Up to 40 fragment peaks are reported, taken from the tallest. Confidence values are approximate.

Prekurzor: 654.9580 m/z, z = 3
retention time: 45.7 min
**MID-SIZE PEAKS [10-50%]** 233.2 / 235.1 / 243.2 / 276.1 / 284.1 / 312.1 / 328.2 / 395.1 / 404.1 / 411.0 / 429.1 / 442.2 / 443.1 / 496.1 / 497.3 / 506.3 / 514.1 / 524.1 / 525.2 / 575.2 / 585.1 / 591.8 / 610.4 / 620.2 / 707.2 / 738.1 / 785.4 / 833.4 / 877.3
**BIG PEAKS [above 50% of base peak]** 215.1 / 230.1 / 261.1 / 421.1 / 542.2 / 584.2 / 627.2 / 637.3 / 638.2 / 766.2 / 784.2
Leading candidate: TLMDNYLDNVEAYC[Carbamidomethyl]NK (high)
Molecular formula: C83H127N21O30S2 | Calculated mass: 1961.8499 Da | Precursor error: +1.1 ppm | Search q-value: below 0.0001 | Protein match: ATP-dependent protease PrkA (prkA, P39134) | Organism: Bacillus subtilis | Observed mass: 1961.852 Da
Peaks accounted for: [(215.1, "b2+"), (261.1, "y2+"), (421.1, "y3+"), (442.2, "y7++"), (575.2, "b5+"), (584.2, "y4+"), (585.1, "y4+ isotope"), (784.2, "y6+"), (833.4, "b7-H2O+")]

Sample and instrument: Species of origin: Bacillus subtilis subsp. subtilis NCIB 3610 = ATCC 6051 = DSM 10. Time-resolved study of metabolic remodeling during pellicle biofilm development in Bacillus subtilis, combining metabolomics, transcriptomics and proteomics. Biofilm cells were sampled at time points from 8 to 32 hours of growth; these runs are proteomic analyses of late biofilm time points. Cell pellets lysed in 6 M guanidine HCl with heating, methanol precipitation, reduction/alkylation (TCEP/CAA) in urea, overnight trypsin digestion, Strata-X desalting; peptides analysed by nanoLC-MS/MS on Orbitrap instruments. Recorded for this sample: strain: NCIB 3610; material: pellicle biofilm cells; time: 28 h. Peptides were generated by digestion with trypsin. Fragmentation: HCD. Fragment m/z values are accurate only to about 0.5.